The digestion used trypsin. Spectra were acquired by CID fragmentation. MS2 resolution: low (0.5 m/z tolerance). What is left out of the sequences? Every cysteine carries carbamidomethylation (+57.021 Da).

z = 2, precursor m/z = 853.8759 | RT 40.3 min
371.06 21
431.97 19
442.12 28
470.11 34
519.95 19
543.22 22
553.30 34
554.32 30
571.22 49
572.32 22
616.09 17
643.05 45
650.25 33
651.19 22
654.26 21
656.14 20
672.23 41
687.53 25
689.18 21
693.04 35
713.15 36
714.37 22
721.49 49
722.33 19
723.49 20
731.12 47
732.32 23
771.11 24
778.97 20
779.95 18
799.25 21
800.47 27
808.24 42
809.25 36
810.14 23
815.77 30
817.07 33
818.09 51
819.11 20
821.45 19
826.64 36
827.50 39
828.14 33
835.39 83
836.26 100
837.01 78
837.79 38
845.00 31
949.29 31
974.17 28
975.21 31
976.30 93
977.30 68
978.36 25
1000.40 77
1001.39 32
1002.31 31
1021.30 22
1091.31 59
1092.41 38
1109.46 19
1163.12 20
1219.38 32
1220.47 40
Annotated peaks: y6 at 650.25 | y8 at 808.24 | y10 at 976.30 | y11 at 1091.31 | y12 at 1219.38 | b6 at 616.09 | b7 at 731.12 | b8 at 828.14 | b4-H2O at 371.06 | b5-H2O at 470.11 | b7-H2O at 713.15 | precursor-H2O^2 at 845.00 | y10 M+1 at 977.30 | y11 M+1 at 1092.41
Sequence: EMGAVQDPASAADMASR
Probability: 99%
Molecular formula: C67H111N21O27S2
Cleavages seen: 6 of 16
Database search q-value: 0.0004
Stretches of unproven order: E1-V5, S10-A11, A12-R17